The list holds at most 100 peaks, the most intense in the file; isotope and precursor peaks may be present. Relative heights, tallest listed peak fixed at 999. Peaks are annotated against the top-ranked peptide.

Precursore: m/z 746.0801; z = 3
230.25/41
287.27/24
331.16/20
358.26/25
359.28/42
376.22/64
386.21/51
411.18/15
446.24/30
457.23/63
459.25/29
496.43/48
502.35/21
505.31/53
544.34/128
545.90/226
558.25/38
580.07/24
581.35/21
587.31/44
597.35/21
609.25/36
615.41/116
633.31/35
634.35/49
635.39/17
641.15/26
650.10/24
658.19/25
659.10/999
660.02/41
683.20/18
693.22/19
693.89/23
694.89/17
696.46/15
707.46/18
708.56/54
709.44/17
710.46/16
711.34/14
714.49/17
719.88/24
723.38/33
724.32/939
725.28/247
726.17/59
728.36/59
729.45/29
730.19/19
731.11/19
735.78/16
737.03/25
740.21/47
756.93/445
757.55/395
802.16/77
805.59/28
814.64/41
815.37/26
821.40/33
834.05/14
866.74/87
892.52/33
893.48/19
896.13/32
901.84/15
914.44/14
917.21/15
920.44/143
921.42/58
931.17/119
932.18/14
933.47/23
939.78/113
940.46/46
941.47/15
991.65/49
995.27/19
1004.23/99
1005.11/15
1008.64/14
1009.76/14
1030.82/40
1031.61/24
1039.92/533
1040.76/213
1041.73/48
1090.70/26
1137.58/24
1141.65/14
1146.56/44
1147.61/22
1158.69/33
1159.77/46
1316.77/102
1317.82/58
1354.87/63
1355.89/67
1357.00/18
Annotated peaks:
376.22,y1
505.31,y2
634.35,y3
991.65,y4
1090.70,y5
545.90,y5++
1316.77,y7
659.10,y7++
708.56,y8++
756.93,y9++
814.64,y10++
896.13,y11++
939.78,y12++
446.24,b2
609.25,b3
724.32,b4
821.40,b5
920.44,b6
1146.56,b8
802.16,b10++
866.74,b11++
931.17,b12++
358.26,y1-H2O
331.16,a1
581.35,a3
635.39,y3 iso1
725.28,b4 iso1
921.42,b6 iso1
1147.61,b8 iso1
1317.82,y7 iso1
ID: [TMT6plex]-ESYDPVPEVK[TMT6plex]EEK[TMT6plex] [very high]
Molecular formula: C92[13C]12H165N18[15N]3O32; Calculated mass: 2235.2243 Da; Explained intensity: 56%; Bonds covered: 11 of 12; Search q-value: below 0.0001; Protein match: Hydroxysteroid dehydrogenase-like protein 2 (Hsdl2, Q4V8F9); Residues: 286-298; Residues the ladder does not order: P7-E8

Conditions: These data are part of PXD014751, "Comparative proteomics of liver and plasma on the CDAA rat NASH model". Species: Rattus norvegicus. Recorded for this sample: strain: Han Wistar (RjHan:WI); time: 12 weeks on diet; diet: CDAA and CSAA animals mixed in one TMT plex. The digesting enzyme was trypsin. The instrument in this experiment was Orbitrap Fusion Lumos; ions were fragmented by CID. Fragments were measured at unit resolution, so match them within 0.5 m/z.